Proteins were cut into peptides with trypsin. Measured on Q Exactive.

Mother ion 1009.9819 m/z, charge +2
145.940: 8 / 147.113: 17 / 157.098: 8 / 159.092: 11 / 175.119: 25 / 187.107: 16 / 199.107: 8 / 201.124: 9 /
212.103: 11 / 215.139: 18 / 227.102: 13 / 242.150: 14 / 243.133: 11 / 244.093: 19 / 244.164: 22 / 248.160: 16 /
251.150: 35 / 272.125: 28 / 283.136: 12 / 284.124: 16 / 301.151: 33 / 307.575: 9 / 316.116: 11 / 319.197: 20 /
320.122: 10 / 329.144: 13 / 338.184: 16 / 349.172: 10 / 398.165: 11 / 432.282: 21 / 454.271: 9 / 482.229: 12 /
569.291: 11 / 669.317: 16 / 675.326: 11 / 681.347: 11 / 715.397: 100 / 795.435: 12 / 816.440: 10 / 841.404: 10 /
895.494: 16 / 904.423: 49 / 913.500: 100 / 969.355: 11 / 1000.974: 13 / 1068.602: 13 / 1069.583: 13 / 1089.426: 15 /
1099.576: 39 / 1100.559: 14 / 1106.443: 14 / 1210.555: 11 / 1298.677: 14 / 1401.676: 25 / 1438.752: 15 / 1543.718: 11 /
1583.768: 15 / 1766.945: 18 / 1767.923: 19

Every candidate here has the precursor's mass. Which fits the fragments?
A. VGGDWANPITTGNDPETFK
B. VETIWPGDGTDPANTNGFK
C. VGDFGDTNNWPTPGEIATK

Choice C, VGDFGDTNNWPTPGEIATK. Compare the matched b and y ions: 3 for A, 2 for B and 11 for C.

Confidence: firm
Peak assignments: 147.113 is y1; 157.098 is b2; 159.092 is imm(W); 199.107 is PT internal; 215.139 is EI-CO internal; 243.133 is EI internal; 248.160 is y2; 272.125 is b3; 284.124 is PGE internal; 319.197 is y3; 320.122 is GDF internal; 432.282 is y4; 569.291 is PGEIAT internal; 715.397 is y7; 816.440 is y8; 895.494 is y9-H2O; 913.500 is y9; 1000.974 is precursor-H2O²⁺; 1089.426 is b10-NH3; 1099.576 is y10; 1106.443 is b10